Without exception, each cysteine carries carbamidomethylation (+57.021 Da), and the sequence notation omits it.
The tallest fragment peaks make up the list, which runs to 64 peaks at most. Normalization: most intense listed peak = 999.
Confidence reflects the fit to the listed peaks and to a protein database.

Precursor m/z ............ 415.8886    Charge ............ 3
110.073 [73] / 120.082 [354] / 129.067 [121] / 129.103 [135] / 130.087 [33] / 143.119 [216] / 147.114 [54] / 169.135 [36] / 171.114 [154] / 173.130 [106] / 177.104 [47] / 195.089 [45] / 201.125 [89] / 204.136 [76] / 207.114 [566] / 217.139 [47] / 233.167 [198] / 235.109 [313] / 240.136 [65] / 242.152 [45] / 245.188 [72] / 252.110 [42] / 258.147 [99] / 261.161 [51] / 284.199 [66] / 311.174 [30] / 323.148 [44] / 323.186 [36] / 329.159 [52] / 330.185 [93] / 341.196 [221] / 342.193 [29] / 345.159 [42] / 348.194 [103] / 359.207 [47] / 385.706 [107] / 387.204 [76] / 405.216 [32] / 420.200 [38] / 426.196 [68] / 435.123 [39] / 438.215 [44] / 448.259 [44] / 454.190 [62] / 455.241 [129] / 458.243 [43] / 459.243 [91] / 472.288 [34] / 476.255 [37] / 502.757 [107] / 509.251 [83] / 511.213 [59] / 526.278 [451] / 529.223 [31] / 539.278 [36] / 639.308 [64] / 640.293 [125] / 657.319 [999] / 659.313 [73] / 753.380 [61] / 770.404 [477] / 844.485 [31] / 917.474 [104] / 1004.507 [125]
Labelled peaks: 147.114 y1+ +K | 204.136 y2+ +G | 341.196 y3+ +H | 455.241 y4+ +N | 526.278 y5+ +A | 657.319 y6+ +M | 770.404 y7+ +I | 385.706 y7++ | 917.474 y8+ +F | 459.243 y8++ | 1004.507 y9+ +S | 502.757 y9++ | 129.067 b2+ +AG | 242.152 b3+ +L | 476.255 b5+ +SF | 129.103 y1-H2O+ | 130.087 y1-NH3+ | 323.186 y3-H2O+ | 438.215 y4-NH3+ | 509.251 y5-NH3+ | 640.293 y6-NH3+ | 753.380 y7-NH3+ | 311.174 b4-H2O+ | 458.243 b5-H2O+ | 448.259 a5+ | 143.119 GL-CO internal | 171.114 GL internal | 173.130 LS-CO internal | 195.089 HG internal | 201.125 LS internal | 207.114 SF-CO internal | 233.167 FI-CO internal | 235.109 SF internal | 240.136 GLS-H2O internal | 252.110 NH internal | 258.147 GLS internal | 261.161 FI internal | 323.148 ANH internal | 330.185 LSF-H2O internal | 348.194 LSF internal | 405.216 GLSF internal | 454.190 MANH internal | 110.073 imm. H | 120.082 imm. F
Peptide matches:
  AGLSFIMANHGK (99%)
Mods: none; Formula: C55H88N16O15S; Protein's organism: Homo sapiens; Measured neutral mass: 1244.644 Da

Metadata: This one is from Homo sapiens. The data were collected using HCD fragmentation.